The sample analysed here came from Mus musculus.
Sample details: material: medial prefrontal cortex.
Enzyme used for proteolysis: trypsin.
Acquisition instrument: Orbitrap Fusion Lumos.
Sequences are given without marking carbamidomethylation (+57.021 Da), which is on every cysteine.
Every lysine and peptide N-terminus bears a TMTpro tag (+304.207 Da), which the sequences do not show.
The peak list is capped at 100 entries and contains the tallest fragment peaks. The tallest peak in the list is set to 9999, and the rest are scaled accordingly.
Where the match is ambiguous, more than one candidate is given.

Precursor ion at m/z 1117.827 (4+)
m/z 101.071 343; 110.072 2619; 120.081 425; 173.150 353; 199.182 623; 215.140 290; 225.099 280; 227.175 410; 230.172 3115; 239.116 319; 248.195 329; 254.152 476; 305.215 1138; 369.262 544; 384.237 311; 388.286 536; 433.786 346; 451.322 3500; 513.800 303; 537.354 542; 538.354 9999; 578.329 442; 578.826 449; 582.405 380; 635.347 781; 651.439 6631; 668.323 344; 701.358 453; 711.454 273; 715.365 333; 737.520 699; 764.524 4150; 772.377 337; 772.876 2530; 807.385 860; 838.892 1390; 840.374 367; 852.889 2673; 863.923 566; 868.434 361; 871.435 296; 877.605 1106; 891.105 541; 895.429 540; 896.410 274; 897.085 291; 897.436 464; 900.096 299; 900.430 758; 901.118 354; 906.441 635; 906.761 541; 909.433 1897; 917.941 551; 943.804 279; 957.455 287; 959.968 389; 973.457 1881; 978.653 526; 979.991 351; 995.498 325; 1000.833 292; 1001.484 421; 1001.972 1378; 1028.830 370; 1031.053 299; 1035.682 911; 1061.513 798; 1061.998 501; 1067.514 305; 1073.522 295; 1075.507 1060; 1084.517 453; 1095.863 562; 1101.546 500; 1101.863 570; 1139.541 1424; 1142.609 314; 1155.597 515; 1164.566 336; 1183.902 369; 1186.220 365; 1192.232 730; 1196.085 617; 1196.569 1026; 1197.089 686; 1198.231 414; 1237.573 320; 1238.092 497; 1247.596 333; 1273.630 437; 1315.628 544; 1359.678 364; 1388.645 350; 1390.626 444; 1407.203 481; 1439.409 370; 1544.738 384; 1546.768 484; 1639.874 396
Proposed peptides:
#1 KECENCDCLQGFQLTHSLGGGTGSGMGTLLISK	almost certain, 99%
Modified residues: only the fixed ones
Elemental formula: C170[13C]21H314N46[15N]6O61S4
Calculated monoisotopic mass: 4467.2476 Da
Share of listed intensity explained: 63%
Cleavages seen: 23 of 32
Source protein: Tubulin beta-3 chain (Tubb3, Q9ERD7)
Organism: Mus musculus
Peak labels:
451.32	y1
538.35	y2
651.44	y3
764.52	y4
877.61	y5
978.65	y6
1035.68	y7
737.52	b1
369.26	b1²⁺
433.79	b2²⁺
513.80	b3²⁺
578.33	b4²⁺
635.35	b5²⁺
715.37	b6²⁺
1544.74	b7
772.88	b7²⁺
852.89	b8²⁺
909.43	b9²⁺
973.46	b10²⁺
1001.97	b11²⁺
1075.51	b12²⁺
1139.54	b13²⁺
1196.09	b14²⁺
943.80	b18³⁺
1000.83	b21³⁺
1031.05	y19-NH3²⁺
900.43	b9-H2O²⁺
1238.09	b15-NH3²⁺
199.18	int. LL-CO
215.14	int. LT
225.10	int. HS
227.18	int. LL
239.12	int. TH
101.07	imm Q
110.07	imm H
120.08	imm F
305.22	tag ion
578.83	b4²⁺ 13C